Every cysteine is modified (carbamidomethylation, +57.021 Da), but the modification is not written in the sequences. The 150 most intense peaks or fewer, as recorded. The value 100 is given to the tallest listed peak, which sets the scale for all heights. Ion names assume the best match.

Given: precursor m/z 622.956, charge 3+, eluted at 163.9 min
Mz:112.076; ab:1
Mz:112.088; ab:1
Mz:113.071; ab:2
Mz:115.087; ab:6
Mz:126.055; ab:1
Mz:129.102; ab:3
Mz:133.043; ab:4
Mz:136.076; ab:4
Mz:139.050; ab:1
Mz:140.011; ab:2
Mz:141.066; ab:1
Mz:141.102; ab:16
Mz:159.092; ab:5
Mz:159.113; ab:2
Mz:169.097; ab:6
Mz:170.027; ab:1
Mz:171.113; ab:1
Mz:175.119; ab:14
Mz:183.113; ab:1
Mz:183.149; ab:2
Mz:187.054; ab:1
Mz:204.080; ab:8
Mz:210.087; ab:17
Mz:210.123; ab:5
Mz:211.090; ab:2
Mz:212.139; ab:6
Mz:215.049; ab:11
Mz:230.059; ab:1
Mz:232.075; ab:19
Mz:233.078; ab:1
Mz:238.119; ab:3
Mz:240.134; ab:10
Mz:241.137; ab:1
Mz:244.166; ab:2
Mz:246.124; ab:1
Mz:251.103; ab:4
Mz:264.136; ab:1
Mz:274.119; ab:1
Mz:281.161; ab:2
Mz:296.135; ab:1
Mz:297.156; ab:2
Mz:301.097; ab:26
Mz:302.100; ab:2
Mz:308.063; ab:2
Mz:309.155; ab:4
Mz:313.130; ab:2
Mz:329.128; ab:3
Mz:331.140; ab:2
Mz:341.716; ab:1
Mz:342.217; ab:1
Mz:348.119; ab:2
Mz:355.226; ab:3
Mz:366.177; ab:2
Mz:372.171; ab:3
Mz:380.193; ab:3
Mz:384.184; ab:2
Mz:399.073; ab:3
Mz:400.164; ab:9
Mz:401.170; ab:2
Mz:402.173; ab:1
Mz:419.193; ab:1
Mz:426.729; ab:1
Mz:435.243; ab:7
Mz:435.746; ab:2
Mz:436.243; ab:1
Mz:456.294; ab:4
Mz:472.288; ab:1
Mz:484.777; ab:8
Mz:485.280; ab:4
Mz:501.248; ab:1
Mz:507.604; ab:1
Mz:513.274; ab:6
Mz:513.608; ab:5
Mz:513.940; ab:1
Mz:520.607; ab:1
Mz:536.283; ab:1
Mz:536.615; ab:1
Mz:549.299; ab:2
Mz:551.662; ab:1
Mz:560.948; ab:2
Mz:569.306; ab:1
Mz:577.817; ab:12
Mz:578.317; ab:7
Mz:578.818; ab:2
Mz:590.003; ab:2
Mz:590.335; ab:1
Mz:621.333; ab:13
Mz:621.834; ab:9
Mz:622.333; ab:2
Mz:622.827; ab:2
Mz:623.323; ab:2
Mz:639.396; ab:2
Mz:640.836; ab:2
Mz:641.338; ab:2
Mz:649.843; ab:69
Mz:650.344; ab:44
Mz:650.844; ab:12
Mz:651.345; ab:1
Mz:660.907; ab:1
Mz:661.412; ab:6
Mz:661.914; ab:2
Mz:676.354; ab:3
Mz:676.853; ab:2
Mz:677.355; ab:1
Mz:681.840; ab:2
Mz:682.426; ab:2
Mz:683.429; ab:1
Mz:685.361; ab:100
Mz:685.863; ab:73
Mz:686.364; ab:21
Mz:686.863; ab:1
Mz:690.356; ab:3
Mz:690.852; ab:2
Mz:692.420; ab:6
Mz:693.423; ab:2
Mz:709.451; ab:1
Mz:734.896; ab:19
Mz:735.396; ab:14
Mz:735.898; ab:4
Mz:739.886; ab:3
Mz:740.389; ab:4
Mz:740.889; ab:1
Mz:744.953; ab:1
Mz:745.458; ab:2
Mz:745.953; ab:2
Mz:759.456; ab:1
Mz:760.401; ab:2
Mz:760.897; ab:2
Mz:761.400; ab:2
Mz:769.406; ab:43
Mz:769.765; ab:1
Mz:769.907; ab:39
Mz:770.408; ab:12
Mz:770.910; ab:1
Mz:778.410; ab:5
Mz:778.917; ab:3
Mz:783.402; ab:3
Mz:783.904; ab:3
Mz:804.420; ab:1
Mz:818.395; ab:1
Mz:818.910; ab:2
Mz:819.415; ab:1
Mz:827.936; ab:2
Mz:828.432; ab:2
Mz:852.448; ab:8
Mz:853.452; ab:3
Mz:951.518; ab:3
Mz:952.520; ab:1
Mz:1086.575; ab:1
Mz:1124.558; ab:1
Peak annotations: 175.119: y1; 456.294: y4; 709.451: y6; 355.226: y6²⁺; 435.243: y7²⁺; 484.777: y8²⁺; 577.817: y9²⁺; 621.333: y10²⁺; 649.843: y11²⁺; 685.361: y12²⁺; 734.896: y13²⁺; 818.395: y14²⁺; 232.075: b2; 399.073: b3; 692.420: y6-NH3; 852.448: y7-NH3; 426.729: y7-NH3²⁺; 951.518: y8-NH3; 569.306: y9-NH3²⁺; 640.836: y11-H2O²⁺; 676.354: y12-H2O²⁺; 769.406: y14-H3PO4²⁺; 301.097: b3-H3PO4; 400.164: b4-H3PO4; 204.080: a2; 171.113: VA internal; 246.124: SW-CO internal; 274.119: SW internal; 313.130: GSW-H2O internal; 331.140: GSW internal; 112.088: imm. R-NH3; 133.043: imm. C(cam); 159.092: imm. W; 233.078: b2 M+1; 302.100: b3-H3PO4 M+1; 401.170: b4-H3PO4 M+1; 435.746: y7²⁺ M+1; 436.243: y7²⁺ M+2; 485.280: y8²⁺ M+1; 578.317: y9²⁺ M+1; 578.818: y9²⁺ M+2; 621.834: y10²⁺ M+1; 622.333: y10²⁺ M+2; 641.338: y11-H2O²⁺ M+1; 650.344: y11²⁺ M+1; 650.844: y11²⁺ M+2; 651.345: y11²⁺ M+3; 676.853: y12-H2O²⁺ M+1; 677.355: y12-H2O²⁺ M+2; 685.863: y12²⁺ M+1; 686.364: y12²⁺ M+2; 686.863: y12²⁺ M+3; 693.423: y6-NH3 M+1; 735.396: y13²⁺ M+1; 735.898: y13²⁺ M+2; 769.907: y14-H3PO4²⁺ M+1; 770.408: y14-H3PO4²⁺ M+2; 770.910: y14-H3PO4²⁺ M+3; 853.452: y7-NH3 M+1; 952.520: y8-NH3 M+1
Proposed peptides:
1. ACS(+79.97)VAGSWVCPRPLAR (prob. 0.99)
Modified residues: phosphorylation on S3
Chemical formula: C76H124N25O24PS2
Calculated monoisotopic mass: 1865.8430 Da
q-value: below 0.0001
From protein: Rho GTPase-activating protein 27 (ARHGAP27, Q6ZUM4)
Location: 180-195
Species: Homo sapiens
Residues whose order the peaks leave open: A1-C2, P11-R12, P13-A15

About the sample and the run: The sample material stems from Homo sapiens. Recorded for this sample: health: multiple myeloma; strain: MM.1S; extract: phosphopeptide enrichment (Fe3+-IMAC). The protein sample was treated with trypsin for digestion. These are HCD spectra acquired on Q Exactive Plus.